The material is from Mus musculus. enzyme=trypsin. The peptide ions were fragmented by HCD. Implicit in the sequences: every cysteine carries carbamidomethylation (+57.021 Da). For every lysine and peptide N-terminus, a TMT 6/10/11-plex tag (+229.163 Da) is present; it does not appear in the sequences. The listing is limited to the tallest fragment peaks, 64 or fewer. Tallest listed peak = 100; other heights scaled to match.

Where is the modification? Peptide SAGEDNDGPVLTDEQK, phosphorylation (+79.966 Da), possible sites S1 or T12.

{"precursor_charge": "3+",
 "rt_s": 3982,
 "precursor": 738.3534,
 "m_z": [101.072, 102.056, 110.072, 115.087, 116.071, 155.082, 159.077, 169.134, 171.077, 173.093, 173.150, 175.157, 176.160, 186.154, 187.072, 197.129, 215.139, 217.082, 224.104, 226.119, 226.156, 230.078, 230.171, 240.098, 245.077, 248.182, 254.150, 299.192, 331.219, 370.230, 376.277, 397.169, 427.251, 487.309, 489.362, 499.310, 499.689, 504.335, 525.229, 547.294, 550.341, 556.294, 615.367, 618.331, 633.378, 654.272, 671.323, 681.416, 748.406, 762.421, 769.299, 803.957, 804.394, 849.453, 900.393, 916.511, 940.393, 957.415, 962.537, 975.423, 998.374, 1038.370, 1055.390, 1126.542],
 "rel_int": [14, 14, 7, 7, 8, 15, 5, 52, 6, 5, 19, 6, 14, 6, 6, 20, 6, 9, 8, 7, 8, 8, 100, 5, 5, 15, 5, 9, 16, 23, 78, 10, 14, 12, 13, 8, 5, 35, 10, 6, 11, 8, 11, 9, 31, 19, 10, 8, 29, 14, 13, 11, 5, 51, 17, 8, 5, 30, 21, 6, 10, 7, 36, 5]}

y(5) at 849.453, y(6) at 962.537 and b(8) at 1055.390: consistent with S1, not with T12. The modification is located at S1, i.e. S[Phospho]AGEDNDGPVLTDEQK.

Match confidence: near certain
Ions assigned: 230.171: tag ion | 376.277: y(1) | 169.134: PV-CO internal | 849.453: y(5) | 1055.390: b(8) | 504.335: y(2) | 633.378: y(3) | 957.415: b(8)-H3PO4 | 748.406: y(4) | 370.230: b(2)-H3PO4 | 962.537: y(6) | 197.129: PV internal | 654.272: b(4) | 900.393: b(7)-H3PO4 | 155.082: GP internal | 102.056: imm. E | 101.072: imm. Q | 427.251: b(3)-H3PO4 | 769.299: b(5) | 487.309: y(2)-NH3 | 615.367: y(3)-H2O | 671.323: b(5)-H3PO4 | 525.229: b(3) | 397.169: b(1) | 998.374: b(7) | 217.082: TD internal | 230.078: DN internal | 556.294: b(4)-H3PO4 | 1038.370: b(8)-NH3 | 215.139: LT internal | 187.072: GE internal | 254.150: GPV internal | 245.077: ED internal | 159.077: GE-CO internal